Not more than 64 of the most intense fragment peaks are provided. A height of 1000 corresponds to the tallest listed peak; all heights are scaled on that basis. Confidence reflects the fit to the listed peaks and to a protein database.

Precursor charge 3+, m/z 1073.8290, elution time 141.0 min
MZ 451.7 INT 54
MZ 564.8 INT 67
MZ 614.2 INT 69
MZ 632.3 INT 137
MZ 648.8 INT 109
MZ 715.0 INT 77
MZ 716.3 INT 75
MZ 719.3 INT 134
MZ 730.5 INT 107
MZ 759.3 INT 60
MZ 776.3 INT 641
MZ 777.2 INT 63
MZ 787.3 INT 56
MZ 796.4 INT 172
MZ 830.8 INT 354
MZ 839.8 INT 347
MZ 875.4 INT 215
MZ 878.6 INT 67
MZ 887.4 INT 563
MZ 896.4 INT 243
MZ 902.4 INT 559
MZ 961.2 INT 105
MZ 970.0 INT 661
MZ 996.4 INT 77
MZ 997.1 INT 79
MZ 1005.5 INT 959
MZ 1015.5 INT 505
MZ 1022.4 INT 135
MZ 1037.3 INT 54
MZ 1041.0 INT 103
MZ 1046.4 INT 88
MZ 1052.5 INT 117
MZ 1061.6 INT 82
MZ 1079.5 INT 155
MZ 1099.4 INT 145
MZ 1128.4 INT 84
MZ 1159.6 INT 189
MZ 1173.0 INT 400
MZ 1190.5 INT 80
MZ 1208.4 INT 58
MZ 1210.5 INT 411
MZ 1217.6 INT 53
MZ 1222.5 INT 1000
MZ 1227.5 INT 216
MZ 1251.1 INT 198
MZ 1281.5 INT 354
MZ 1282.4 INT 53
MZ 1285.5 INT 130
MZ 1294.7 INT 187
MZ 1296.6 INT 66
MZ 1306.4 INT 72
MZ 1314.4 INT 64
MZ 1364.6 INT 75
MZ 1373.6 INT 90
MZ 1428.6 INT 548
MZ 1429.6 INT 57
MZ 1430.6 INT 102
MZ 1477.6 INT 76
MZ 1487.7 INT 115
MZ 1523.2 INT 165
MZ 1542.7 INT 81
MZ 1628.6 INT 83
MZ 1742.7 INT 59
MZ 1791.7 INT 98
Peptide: [TMT6plex]-FSHDADPEVSYNSIFAMGM[Oxidation]VGSGTNNAR - near certain, 99%
Mods: a TMT 6/10/11-plex tag on the N-terminus and oxidation on M19
Molecular formula: C134[13C]4H208N37[15N]O47S2
Theoretical neutral mass: 3218.4600 Da
Error: +1.6 ppm
Explained intensity: 84%
Bond coverage: 21 of 27
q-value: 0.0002
From protein: 26S proteasome non-ATPase regulatory subunit 2 (PSMD2, Q13200)
Position in protein: 713-740
Precursor neutral mass: 3218.465 Da
Fragment ions: y6 632.3 | y7 719.3 | y8 776.3 | y9 875.4 | y10 1022.4 | y11 1079.5 | y12 1210.5 | y13 1281.5 | y14 1428.6 | y14^2+ 715.0 | y16 1628.6 | y17 1742.7 | y20^2+ 1046.4 | y22^2+ 1159.6 | b4 716.3 | b5 787.3 | b6 902.4 | b6^2+ 451.7 | b8 1128.4 | b8^2+ 564.8 | b9 1227.5 | b11 1477.6 | b12^2+ 796.4 | b13^2+ 839.8 | b14 1791.7 | b14^2+ 896.4 | b15^2+ 970.0 | b16^2+ 1005.5 | b18^2+ 1099.4 | b19^2+ 1173.0 | b20^2+ 1222.5 | b21^2+ 1251.1 | b22^2+ 1294.7 | b24^2+ 1373.6 | b25^2+ 1430.6 | b26^2+ 1487.7 | b27^2+ 1523.2 | b10-18 1296.6 | b10-18^2+ 648.8 | b11-18^2+ 730.5 | b14-18^2+ 887.4 | b16-18^2+ 996.4 | b22-18^2+ 1285.5 | b24-18^2+ 1364.6 | y8 M+1 777.2 | y13 M+1 1282.4 | y14 M+1 1429.6

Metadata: Organism of origin: Homo sapiens. Sample details: run type: fraction series; strain: Jurkat; material: cells; health: T-cell acute lymphoblastic leukemia cell line; time: 4 hours; tmt channels: vehicle (DMSO) x3, ALV1 1 µM, ALV2 1 µM; fraction: 1. Protease used: trypsin. Which instrument and fragmentation? Orbitrap Fusion Lumos and CID. Fragment m/z values are accurate only to about 0.5.